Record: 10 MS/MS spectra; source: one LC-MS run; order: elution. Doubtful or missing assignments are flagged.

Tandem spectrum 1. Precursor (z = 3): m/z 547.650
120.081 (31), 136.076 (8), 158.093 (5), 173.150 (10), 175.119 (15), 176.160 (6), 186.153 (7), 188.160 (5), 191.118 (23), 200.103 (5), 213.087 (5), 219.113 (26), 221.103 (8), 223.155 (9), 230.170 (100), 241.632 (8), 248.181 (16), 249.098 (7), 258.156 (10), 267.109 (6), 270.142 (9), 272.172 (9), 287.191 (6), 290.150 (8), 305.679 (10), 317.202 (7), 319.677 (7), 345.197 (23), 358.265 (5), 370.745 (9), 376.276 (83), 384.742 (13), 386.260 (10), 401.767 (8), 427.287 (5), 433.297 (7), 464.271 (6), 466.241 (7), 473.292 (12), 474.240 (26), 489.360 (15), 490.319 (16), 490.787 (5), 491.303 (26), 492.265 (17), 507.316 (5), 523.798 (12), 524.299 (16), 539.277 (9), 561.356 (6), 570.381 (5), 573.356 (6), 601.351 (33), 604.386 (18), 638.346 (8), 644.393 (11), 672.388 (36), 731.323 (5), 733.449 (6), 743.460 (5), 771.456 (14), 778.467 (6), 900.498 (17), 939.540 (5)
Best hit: [TMT6plex]-GVSQAVEHIN[Deamidated]K[TMT6plex]
ID confidence: 0.98
Ions assigned: 230.170 is whole tag; 287.191 is b1; 358.265 is a2; 376.276 is y1; 386.260 is b2; 473.292 is b3; 491.303 is y2; 573.356 is a4; 601.351 is b4; 604.386 is y3; 644.393 is a5; 672.388 is b5; 743.460 is a6; 771.456 is b6; 900.498 is b7

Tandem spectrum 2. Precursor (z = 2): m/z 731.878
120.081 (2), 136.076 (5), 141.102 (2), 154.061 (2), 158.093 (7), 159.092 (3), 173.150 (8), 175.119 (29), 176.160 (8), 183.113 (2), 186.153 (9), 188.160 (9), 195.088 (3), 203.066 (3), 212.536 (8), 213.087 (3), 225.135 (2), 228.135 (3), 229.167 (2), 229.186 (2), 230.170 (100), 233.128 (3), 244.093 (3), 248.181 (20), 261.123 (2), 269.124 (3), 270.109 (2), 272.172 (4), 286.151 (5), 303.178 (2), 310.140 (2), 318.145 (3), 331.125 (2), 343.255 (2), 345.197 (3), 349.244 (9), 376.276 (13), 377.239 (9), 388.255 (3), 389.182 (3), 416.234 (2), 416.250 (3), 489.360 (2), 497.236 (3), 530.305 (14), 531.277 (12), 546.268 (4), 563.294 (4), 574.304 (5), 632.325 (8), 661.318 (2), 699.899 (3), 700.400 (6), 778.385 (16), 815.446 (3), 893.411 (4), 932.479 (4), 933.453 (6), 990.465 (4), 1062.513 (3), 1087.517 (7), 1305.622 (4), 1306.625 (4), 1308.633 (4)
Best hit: [TMT6plex]-WDTVSN[Deamidated]QVQR
ID confidence: 0.99
Ions assigned: 158.093 is y1-NH3; 159.092 is W immonium; 175.119 is y1; 230.170 is whole tag; 286.151 is y2-NH3; 303.178 is y2; 331.125 is internal SN[Deamidated]Q; 388.255 is a1; 416.250 is b1; 530.305 is y4; 531.277 is b2; 632.325 is b3; 932.479 is y8; 933.453 is b6

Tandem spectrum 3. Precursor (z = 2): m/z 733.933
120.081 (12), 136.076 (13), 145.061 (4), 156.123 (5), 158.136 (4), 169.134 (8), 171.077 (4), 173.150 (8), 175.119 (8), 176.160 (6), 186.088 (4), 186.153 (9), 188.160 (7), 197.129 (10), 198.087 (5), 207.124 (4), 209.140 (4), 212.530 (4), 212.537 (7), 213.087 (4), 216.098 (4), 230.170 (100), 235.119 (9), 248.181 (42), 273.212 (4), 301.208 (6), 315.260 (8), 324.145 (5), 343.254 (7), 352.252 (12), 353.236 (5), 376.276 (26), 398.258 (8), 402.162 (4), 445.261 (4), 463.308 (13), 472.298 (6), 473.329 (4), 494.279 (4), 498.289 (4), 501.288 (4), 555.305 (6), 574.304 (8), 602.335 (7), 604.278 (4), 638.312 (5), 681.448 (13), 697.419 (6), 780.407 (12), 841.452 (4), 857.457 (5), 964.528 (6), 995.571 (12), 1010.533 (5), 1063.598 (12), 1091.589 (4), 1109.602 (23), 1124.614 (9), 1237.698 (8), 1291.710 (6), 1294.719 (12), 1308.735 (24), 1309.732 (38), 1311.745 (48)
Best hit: no confident match

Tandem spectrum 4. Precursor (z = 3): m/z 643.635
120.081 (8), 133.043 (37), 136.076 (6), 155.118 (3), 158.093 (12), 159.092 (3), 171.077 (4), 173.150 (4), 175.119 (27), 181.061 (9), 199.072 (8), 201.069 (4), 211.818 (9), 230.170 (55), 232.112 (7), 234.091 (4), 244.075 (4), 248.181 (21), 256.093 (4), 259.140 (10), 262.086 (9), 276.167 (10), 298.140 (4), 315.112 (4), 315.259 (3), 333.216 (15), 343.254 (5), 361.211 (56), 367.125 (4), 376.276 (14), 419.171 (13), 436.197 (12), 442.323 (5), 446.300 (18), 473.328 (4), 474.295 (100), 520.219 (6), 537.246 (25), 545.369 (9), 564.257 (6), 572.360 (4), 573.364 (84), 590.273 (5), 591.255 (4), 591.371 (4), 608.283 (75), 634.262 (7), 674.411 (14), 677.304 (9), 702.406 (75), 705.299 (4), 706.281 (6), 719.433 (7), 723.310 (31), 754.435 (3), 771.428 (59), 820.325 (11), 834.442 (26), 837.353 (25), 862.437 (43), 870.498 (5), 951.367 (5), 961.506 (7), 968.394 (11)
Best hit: [TMT6plex]-MIVEC[Carbamidomethyl]VMNN[Deamidated]ATC[Carbamidomethyl]TR
ID confidence: 0.99
Ions assigned: 133.043 is C(cam) immonium; 158.093 is y1-NH3; 175.119 is y1; 230.170 is whole tag; 234.091 is internal TC[Carbamidomethyl]-CO; 244.075 is internal TC[Carbamidomethyl]-H2O; 259.140 is y2-NH3; 262.086 is internal TC[Carbamidomethyl]; 276.167 is y2; 333.216 is a1; 361.211 is b1; 419.171 is y3-NH3; 436.197 is y3; 446.300 is a2; 474.295 is b2; 520.219 is y4-NH3; 537.246 is y4; 545.369 is a3; 573.364 is b3; 590.273 is y5-H2O; 591.255 is y5-NH3; 608.283 is y5; 674.411 is a4; 702.406 is b4; 705.299 is y6-H2O; 706.281 is y6-NH3; 723.310 is y6; 820.325 is y7-NH3; 834.442 is a5; 837.353 is y7; 862.437 is b5; 951.367 is y8-NH3; 961.506 is b6; 968.394 is y8

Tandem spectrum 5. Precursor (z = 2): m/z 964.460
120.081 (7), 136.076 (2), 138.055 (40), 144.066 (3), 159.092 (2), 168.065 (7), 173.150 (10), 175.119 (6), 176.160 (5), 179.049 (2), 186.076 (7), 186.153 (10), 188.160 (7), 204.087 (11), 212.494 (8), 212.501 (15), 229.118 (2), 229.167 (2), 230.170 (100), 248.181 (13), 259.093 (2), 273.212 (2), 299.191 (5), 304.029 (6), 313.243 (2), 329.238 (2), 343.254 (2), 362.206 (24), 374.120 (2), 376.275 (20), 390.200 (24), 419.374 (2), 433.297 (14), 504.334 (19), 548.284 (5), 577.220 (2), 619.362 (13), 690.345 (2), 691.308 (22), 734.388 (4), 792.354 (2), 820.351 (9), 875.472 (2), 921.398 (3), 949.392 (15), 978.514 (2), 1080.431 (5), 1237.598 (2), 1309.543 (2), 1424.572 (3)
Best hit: [TMT6plex]-C[Carbamidomethyl]WDEEMLDDAGK[TMT6plex] isolated at M+1
ID confidence: 0.99
Ions assigned: 159.092 is W immonium; 230.170 is whole tag; 362.206 is a1; 374.120 is internal DEE; 376.275 is y1; 390.200 is b1; 433.297 is y2; 504.334 is y3; 548.284 is a2; 619.362 is y4; 691.308 is b3; 734.388 is y5; 792.354 is a4; 820.351 is b4; 921.398 is a5; 949.392 is b5; 978.514 is y7; 1080.431 is b6

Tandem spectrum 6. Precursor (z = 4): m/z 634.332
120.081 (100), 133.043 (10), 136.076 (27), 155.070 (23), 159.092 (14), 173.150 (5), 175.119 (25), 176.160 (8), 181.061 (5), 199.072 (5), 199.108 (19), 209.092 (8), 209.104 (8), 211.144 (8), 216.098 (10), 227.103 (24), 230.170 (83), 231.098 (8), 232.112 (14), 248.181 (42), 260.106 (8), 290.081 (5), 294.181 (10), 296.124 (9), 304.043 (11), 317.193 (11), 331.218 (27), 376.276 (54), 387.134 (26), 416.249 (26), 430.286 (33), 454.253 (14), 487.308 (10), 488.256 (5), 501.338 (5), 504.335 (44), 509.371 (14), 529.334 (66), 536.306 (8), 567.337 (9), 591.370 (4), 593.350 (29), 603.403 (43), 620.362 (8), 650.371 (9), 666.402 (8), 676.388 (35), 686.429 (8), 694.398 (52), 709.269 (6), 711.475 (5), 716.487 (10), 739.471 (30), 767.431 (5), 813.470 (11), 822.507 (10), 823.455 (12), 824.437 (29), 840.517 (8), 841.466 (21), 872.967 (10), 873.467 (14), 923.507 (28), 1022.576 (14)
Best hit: [TMT6plex]-TVYTFVGQPEC[Carbamidomethyl]VVEGALHAAR isolated at M+1
ID confidence: 0.98
Ions assigned: 120.081 is F immonium; 133.043 is C(cam) immonium; 136.076 is Y immonium; 175.119 is y1; 230.170 is whole tag; 317.193 is y3; 331.218 is b1; 387.134 is internal PEC[Carbamidomethyl]; 430.286 is b2; 454.253 is y4; 567.337 is y5; 593.350 is b3; 666.402 is a4; 676.388 is b4-H2O; 694.398 is b4; 813.470 is a5; 823.455 is b5-H2O; 824.437 is y8; 841.466 is b5; 923.507 is y9; 1022.576 is y10

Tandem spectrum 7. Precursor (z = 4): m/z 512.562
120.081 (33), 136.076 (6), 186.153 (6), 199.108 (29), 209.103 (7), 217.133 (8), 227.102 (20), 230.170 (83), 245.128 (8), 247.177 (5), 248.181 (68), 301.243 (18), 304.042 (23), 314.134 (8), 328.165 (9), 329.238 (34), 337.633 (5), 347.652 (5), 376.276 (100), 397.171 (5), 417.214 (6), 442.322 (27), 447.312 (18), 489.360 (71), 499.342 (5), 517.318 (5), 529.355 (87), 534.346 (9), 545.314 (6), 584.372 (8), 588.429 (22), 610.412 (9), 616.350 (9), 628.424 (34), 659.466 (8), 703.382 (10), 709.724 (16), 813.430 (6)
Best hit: [TMT6plex]-VLSVPESTPFTAVLK[TMT6plex] isolated at M+1
ID confidence: 0.99
Ions assigned: 120.081 is F immonium; 199.108 is internal TP; 217.133 is internal PF-CO; 227.102 is internal PE; 230.170 is whole tag; 245.128 is internal PF; 301.243 is a1; 314.134 is internal PES; 329.238 is b1; 376.276 is y1; 417.214 is internal PFTA; 442.322 is b2; 489.360 is y2; 529.355 is b3; 588.429 is y3; 610.412 is b4-H2O; 628.424 is b4; 659.466 is y4

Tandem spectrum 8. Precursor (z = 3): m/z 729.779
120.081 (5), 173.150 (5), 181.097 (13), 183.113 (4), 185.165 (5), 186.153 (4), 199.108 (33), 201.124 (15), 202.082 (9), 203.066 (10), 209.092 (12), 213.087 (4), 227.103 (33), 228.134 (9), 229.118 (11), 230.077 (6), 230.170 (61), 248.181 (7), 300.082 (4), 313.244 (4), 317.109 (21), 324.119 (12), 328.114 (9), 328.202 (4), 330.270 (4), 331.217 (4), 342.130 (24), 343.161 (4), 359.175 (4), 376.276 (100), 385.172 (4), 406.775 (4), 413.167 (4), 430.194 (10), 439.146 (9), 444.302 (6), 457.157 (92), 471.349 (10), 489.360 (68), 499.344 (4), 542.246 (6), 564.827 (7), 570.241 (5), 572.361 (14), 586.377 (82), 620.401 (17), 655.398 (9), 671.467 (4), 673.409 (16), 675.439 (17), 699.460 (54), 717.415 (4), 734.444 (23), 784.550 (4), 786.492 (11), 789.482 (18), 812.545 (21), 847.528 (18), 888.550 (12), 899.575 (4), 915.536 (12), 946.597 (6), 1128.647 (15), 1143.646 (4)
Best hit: K[TMT6plex]LDILSNDLVINMLK[TMT6plex]
ID confidence: 0.95
Ions assigned: 183.113 is internal LS-H2O; 201.124 is internal LS; 202.082 is internal SN; 228.134 is internal IN; 229.118 is internal LD; 230.077 is internal ND; 230.170 is whole tag; 317.109 is internal SND; 330.270 is a1; 343.161 is internal NDL; 359.175 is internal INM; 376.276 is y1; 406.775 is b5^2; 430.194 is internal LSND; 471.349 is b2; 489.360 is y2; 564.827 is b8^2; 586.377 is b3; 620.401 is y3; 671.467 is a4; 699.460 is b4; 717.415 is y4-NH3; 734.444 is y4; 784.550 is a5; 812.545 is b5; 847.528 is y5; 899.575 is b6; 915.536 is y14^2; 946.597 is y6; 1128.647 is b8

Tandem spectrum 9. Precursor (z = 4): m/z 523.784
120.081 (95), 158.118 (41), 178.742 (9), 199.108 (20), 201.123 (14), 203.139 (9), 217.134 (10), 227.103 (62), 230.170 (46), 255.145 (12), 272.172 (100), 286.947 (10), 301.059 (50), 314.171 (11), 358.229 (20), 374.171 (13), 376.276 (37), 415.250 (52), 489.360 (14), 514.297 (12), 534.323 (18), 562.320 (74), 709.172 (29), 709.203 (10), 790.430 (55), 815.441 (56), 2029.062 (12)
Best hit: [TMT6plex]-QGFIDLPEFPFGLEPR isolated at M+1
ID confidence: 0.90
Ions assigned: 120.081 is F immonium; 199.108 is internal PE-CO; 227.103 is internal PE; 230.170 is whole tag; 255.145 is y2-NH3; 272.172 is y2; 358.229 is b1; 374.171 is internal PEF; 415.250 is b2; 514.297 is y4; 534.323 is a3; 562.320 is b3; 790.430 is b5; 815.441 is y7

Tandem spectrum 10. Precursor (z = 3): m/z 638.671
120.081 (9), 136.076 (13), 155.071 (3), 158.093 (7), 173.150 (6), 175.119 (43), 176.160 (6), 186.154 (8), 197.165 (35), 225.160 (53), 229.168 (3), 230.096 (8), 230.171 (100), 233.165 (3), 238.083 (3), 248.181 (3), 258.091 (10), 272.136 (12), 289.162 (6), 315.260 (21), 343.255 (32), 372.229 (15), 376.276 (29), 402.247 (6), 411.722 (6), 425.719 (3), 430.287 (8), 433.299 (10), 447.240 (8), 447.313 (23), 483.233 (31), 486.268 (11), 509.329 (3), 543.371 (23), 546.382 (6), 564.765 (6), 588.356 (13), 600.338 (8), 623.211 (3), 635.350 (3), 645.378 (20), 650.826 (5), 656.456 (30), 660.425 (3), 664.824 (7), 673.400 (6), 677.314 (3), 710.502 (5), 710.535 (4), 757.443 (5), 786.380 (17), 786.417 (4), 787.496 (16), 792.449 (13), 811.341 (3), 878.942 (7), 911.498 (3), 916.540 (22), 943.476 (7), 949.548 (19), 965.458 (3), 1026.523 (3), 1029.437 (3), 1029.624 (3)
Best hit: [TMT6plex]-LPC[Carbamidomethyl]VEDYLSAILNR and a sodium ion in place of a proton (+21.982 Da), position not fixed by the fragments
ID confidence: 0.90
Ions assigned: 136.076 is Y immonium; 158.093 is y1-NH3; 175.119 is y1; 230.171 is whole tag; 272.136 is y2-NH3; 289.162 is y2; 315.260 is a1; 343.255 is b1; 402.247 is y3; 600.338 is b3; 623.211 is internal PC[Carbamidomethyl]VE[Cation:Na]D; 673.400 is y6; 786.380 is y13^2; 949.548 is y8; 965.458 is b6

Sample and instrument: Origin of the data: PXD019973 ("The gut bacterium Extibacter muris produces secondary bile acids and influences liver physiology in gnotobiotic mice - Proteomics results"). Derived from Mus musculus. The sample: material: liver. The enzyme used for digestion was trypsin. The mass spectrometer was Q Exactive HF.